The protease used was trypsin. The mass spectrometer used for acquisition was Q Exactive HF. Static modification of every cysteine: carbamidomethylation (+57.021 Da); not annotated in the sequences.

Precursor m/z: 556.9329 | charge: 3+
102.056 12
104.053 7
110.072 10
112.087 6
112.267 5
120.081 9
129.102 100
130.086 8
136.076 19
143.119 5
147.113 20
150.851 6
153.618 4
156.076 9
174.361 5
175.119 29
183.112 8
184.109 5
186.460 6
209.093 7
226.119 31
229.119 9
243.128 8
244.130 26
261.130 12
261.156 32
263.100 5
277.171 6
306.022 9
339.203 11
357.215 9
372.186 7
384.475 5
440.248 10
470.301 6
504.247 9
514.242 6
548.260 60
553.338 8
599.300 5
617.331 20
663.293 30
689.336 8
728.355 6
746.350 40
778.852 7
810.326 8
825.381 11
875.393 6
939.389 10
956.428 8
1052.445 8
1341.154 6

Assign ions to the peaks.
{"147.113": "y(1) +K", "261.156": "y(2) +N", "548.260": "y(5) +GTE", "663.293": "y(6) +D", "810.326": "y(7) +M(+15.99)", "939.389": "y(8) +E", "1052.445": "y(9) +I", "229.119": "b(2) +ID", "357.215": "b(3) +K", "470.301": "b(4) +L", "617.331": "b(5) +M(+15.99)", "129.102": "y(1)-H2O", "130.086": "y(1)-NH3", "244.130": "y(2)-NH3", "372.186": "y(3)-H2O", "339.203": "b(3)-H2O", "553.338": "b(5)-CH4SO", "504.247": "int. DKLM(+15.99)", "102.056": "immonium E", "104.053": "immonium M"}

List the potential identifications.
IDKLM(+15.99)IEM(+15.99)DGTENK
How sure: 99%

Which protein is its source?
Alpha-enolase (ENO1, P06733), residues 90 to 103.